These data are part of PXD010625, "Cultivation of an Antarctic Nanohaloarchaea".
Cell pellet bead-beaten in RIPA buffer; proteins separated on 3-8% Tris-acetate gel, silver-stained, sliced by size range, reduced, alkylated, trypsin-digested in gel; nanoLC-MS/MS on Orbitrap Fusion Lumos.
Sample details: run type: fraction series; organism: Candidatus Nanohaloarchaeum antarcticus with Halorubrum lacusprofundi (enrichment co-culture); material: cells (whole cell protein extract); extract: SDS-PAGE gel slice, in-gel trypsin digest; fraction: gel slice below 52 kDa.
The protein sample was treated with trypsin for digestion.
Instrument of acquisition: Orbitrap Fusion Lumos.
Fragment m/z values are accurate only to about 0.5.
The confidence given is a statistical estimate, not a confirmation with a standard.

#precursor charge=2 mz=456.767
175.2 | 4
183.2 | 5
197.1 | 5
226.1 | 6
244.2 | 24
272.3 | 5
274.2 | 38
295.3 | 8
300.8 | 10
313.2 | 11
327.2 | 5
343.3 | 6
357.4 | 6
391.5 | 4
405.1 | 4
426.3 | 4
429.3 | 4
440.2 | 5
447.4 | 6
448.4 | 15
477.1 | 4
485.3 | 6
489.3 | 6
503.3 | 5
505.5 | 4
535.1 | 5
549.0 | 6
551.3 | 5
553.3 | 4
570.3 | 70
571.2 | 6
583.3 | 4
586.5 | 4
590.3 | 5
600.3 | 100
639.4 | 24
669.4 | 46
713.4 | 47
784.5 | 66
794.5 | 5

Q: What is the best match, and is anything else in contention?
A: {"KALPNDVR": 0.99}

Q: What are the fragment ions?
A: y1+ = 175.2, y2+ = 274.2, y4+ = 503.3, y5+ = 600.3, y5++ = 300.8, y6+ = 713.4, y6++ = 357.4, y7+ = 784.5, b3+ = 313.2, b6+ = 639.4, y4-H2O+ = 485.3, y5-NH3+ = 583.3, b2-NH3+ = 183.2, b3-H2O+ = 295.3

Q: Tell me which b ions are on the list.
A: b3 and b6.

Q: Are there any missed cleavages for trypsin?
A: 1, C-terminal to K1.